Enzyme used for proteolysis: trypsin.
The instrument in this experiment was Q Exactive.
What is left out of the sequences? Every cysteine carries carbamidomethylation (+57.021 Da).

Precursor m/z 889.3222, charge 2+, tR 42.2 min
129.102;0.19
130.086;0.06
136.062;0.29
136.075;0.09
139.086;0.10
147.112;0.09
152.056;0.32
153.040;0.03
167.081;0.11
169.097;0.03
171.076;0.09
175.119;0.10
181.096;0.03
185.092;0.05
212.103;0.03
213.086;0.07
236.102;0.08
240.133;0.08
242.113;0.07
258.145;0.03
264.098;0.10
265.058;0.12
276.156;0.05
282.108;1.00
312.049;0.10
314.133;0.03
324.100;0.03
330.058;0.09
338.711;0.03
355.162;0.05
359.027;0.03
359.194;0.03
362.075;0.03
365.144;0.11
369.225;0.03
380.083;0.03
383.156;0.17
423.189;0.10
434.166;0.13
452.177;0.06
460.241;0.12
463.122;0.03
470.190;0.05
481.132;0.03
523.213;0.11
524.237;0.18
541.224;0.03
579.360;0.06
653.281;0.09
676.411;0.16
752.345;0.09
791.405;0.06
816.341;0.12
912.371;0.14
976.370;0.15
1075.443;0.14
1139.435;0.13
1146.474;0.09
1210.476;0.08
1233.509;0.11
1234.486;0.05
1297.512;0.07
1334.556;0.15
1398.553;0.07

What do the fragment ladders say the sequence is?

The neutral mass is 1776.630 Da for the 2+ precursor at m/z 889.3222.

Take water plus a proton (19.018) as the start and read the y series from the C-terminus:
y1 147.112: +128.094 = K
y2 276.156: +129.044 = E
y3 423.189: +147.033 = M(+15.99)
y4 524.237: +101.048 = T
y5 653.281: +129.044 = E
y6 816.341: +163.060 = Y
y7 976.370: +160.029 = C(+57.02)
y8 1139.435: +163.065 = Y
y9 1210.476: +71.041 = A
y10 1297.512: +87.036 = S
y11 1398.553: +101.041 = T
From the last y ion up to MH+: 379.08 = unidentified residues

b series read N-terminus first; origin at a proton (1.007):
b(n) 265.058: +264.051 = unidentified residues
b(n) 380.083: +115.025 = D
b(n) 481.132: +101.049 = T

These steps get as far as {264.051}DTSAYCYETM[Oxidation]EK, leaving the gaps open.

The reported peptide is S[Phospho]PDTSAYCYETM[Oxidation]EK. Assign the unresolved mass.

264.051 Da is S[Phospho]P, whose residues add up to 264.051.
Its calculated mass is 1776.626 Da, and the precursor gives 1776.630.

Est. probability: 0.99
Assigned peaks: 147.112: y1+ | 276.156: y2+ | 423.189: y3+ | 524.237: y4+ | 653.281: y5+ | 816.341: y6+ | 976.370: y7+ | 1139.435: y8+ | 1210.476: y9+ | 1297.512: y10+ | 1398.553: y11+ | 265.058: b2+ | 380.083: b3+ | 481.132: b4+ | 129.102: y1-H2O+ | 130.086: y1-NH3+ | 258.145: y2-H2O+ | 359.194: y3-CH4SO+ | 460.241: y4-CH4SO+ | 752.345: y6-CH4SO+ | 912.371: y7-CH4SO+ | 1075.443: y8-CH4SO+ | 1146.474: y9-CH4SO+ | 1233.509: y10-CH4SO+ | 1334.556: y11-CH4SO+ | 167.081: b2-H3PO4+ | 282.108: b3-H3PO4+ | 362.075: b3-H2O+ | 383.156: b4-H3PO4+ | 463.122: b4-H2O+ | 470.190: b5-H3PO4+ | 541.224: b6-H3PO4+ | 185.092: int(PD-CO) | 213.086: int(PD) | 314.133: int(PDT) | 324.100: int(YC) | 136.075: imm. Y